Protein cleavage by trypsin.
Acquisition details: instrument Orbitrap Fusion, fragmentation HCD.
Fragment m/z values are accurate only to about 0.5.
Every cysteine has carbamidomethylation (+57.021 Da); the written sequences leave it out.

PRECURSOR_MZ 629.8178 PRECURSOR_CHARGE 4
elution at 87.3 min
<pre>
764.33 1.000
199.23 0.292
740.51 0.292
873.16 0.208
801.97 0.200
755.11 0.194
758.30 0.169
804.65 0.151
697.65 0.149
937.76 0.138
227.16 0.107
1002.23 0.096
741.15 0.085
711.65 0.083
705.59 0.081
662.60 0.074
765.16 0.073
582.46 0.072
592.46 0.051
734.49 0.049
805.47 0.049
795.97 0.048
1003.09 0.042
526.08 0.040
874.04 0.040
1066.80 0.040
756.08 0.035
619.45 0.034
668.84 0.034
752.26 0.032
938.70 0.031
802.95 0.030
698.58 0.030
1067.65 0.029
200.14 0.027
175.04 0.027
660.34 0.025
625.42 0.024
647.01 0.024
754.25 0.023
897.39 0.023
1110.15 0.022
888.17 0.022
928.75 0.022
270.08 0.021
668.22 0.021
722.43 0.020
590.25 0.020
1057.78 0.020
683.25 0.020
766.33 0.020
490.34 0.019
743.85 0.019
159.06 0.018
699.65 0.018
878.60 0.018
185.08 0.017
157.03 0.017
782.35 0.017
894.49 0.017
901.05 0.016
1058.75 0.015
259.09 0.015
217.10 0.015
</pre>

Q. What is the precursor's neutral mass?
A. Evaluating 4 × (m/z − 1.00728) gives 2515.242 Da.

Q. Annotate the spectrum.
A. y1 = 175.04, y5 = 619.45, y10^2+ = 647.01, y11^2+ = 697.65, y12^2+ = 755.11, y13^2+ = 804.65, y14^2+ = 873.16, y15^2+ = 937.76, y16^2+ = 1002.23, y17^2+ = 1066.80, y17^3+ = 711.65, y18^2+ = 1110.15, y18^3+ = 740.51, y19^3+ = 764.33, y20^3+ = 801.97, b2 = 227.16, y17-H2O^3+ = 705.59, a2 = 199.23

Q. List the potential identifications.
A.
1. ILASEEEHVDTLERQFEMIAR: 99%

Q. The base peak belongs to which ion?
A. The identity of the m/z 764.33 peak is y19^3+: the last 19 residues (ASEEEHVDTLERQFEMIAR), charge 3+.